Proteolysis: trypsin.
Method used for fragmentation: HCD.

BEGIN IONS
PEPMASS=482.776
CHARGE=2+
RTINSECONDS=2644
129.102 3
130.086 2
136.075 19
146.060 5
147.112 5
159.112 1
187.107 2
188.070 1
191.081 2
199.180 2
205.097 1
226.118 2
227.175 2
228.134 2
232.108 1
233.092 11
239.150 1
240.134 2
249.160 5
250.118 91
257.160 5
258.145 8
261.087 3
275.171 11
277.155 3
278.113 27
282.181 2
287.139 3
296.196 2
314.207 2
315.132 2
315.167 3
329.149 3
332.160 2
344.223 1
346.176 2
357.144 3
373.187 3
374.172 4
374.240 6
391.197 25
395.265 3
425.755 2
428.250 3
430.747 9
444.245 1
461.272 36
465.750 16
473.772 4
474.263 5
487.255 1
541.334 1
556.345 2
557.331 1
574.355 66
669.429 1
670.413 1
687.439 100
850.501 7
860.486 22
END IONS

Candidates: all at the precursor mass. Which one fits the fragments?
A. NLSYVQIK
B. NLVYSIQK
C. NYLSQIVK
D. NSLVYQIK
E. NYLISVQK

E fits best. A count of matched b and y ions gives 5 for A, 5 for B, 8 for C, 4 for D and 11 for E.

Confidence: very strong
Ion assignments: 129.102 is y_1-H2O, 130.086 is y_1-NH3, 136.075 is imm. Y, 147.112 is y_1, 159.112 is int SV-CO, 187.107 is int SV, 199.180 is int LI-CO, 227.175 is int LI, 228.134 is int VQ, 249.160 is int YL-CO, 250.118 is a_2, 257.160 is y_2-H2O, 258.145 is y_2-NH3, 261.087 is b_2-NH3, 275.171 is y_2, 277.155 is int YL, 278.113 is b_2, 296.196 is int LIS-H2O, 314.207 is int LIS, 315.167 is int SVQ, 344.223 is y_6++, 373.187 is b_3-H2O, 374.172 is b_3-NH3, 374.240 is y_3, 391.197 is b_3, 425.755 is y_7++, 428.250 is int ISVQ, 444.245 is y_4-NH3, 461.272 is y_4, 473.772 is prec-H2O++, 474.263 is prec-NH3++, 487.255 is b_4-NH3, 556.345 is y_5-H2O, 557.331 is y_5-NH3, 574.355 is y_5, 669.429 is y_6-H2O, 670.413 is y_6-NH3, 687.439 is y_6, 850.501 is y_7